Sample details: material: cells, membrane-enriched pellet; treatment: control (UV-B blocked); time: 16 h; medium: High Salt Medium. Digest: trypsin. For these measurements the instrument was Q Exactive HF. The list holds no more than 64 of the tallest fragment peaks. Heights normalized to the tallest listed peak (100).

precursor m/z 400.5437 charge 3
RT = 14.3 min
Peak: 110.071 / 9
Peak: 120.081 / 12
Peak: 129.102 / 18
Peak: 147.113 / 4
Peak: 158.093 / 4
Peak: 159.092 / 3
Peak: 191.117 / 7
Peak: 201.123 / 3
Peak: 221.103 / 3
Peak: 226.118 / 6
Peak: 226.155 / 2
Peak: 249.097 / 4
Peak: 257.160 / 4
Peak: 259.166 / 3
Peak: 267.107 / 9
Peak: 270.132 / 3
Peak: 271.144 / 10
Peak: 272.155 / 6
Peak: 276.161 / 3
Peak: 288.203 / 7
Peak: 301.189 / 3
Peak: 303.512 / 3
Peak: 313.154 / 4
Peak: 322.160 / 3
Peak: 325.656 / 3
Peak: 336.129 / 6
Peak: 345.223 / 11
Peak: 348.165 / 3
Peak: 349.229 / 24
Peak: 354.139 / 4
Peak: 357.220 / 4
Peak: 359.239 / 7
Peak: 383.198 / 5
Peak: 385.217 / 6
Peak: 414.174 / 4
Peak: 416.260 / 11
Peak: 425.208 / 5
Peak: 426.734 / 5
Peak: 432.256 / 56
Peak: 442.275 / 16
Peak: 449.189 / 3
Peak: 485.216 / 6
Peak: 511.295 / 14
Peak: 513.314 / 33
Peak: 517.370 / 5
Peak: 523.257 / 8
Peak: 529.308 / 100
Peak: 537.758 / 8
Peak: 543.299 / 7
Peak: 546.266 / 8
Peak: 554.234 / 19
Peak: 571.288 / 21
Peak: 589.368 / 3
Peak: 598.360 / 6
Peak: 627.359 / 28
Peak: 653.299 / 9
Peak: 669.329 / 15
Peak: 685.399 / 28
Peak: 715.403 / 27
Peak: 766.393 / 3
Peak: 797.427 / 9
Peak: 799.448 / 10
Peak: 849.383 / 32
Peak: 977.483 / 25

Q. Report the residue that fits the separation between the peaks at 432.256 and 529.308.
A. The gap equals 97.052 and corresponds to proline (P), which has a residue mass of 97.053.

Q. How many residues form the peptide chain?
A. Number of residues: 11.

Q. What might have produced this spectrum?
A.
1) AFEHSVPSGLR - high

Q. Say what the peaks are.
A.
ion	m/z
imm(H)	110.07
imm(F)	120.08
y1-NH3	158.09
a2	191.12
y2	288.20
internal-EHS-H2O	336.13
y3	345.22
internal-EHS	354.14
internal-FEH	414.17
y8²⁺	426.73
y4	432.26
b4	485.22
y5-H2O	511.30
y5	529.31
b5-H2O	554.23
b6-H2O	653.30
y7	715.40

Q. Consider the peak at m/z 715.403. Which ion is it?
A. Peak m/z 715.403 -> y7: the last 7 residues (SVPSGLR), charge 1+.